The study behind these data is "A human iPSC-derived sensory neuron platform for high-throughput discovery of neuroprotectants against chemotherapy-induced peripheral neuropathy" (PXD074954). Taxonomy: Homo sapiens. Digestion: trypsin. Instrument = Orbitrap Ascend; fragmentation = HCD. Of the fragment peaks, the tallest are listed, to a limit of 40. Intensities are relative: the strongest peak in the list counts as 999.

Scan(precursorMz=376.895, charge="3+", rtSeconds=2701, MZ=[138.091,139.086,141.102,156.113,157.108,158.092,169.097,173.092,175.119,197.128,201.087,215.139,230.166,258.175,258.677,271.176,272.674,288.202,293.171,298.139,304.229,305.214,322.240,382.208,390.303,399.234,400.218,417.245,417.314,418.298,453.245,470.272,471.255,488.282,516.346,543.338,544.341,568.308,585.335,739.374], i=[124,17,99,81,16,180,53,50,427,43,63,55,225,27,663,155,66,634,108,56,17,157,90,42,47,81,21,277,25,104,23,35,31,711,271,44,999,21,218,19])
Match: [TMTpro]-LS[Dehydrated]GPAELR
Confidence: 0.90
Formula: C44[13C]7H86N12[15N]2O14
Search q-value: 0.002
Order not shown by the fragments: S2-G3
Interpreted peaks:
175.119 y(1)
288.202 y(2)
417.245 y(3)
488.282 y(4)
585.335 y(5)
293.171 y(5)²⁺
418.298 b(1)
544.341 b(3)
157.108 y(1)-H2O
158.092 y(1)-NH3
271.176 y(2)-NH3
399.234 y(3)-H2O
400.218 y(3)-NH3
470.272 y(4)-H2O
471.255 y(4)-NH3
568.308 y(5)-NH3
390.303 a(1)
516.346 a(3)
141.102 internal PA-CO
169.097 internal PA
173.092 internal AE-CO
201.087 internal AE
298.139 internal PAE
305.214 cleaved tag